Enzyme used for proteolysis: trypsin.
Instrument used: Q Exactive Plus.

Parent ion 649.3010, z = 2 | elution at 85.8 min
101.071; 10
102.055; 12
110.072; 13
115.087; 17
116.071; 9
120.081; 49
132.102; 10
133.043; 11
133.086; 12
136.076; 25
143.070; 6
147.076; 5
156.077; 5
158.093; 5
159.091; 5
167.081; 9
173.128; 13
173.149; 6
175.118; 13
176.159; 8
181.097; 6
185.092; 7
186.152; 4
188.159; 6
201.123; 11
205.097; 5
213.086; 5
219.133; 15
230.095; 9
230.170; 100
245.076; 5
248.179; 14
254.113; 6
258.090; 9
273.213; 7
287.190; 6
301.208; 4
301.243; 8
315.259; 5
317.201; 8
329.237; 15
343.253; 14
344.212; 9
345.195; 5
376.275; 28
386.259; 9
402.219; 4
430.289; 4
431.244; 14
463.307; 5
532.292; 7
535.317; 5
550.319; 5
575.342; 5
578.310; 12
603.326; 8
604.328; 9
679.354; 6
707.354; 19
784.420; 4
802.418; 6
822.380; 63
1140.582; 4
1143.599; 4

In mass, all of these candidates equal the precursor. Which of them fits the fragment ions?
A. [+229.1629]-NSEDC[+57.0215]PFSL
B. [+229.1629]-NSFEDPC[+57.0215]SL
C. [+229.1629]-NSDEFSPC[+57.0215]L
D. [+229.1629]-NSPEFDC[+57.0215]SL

Answer: B
Match counts for b and y ions: 4 for A, 7 for B, 4 for C and 4 for D.

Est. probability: 99%
Interpreted peaks: y1 at 132.102; y2 at 219.133; b1 at 344.212; b2 at 431.244; b3 at 578.310; b4 at 707.354; b5 at 822.380; y2-H2O at 201.123; a3 at 550.319; a4 at 679.354; E immonium at 102.055; F immonium at 120.081; C(cam) immonium at 133.043; intact tag at 230.170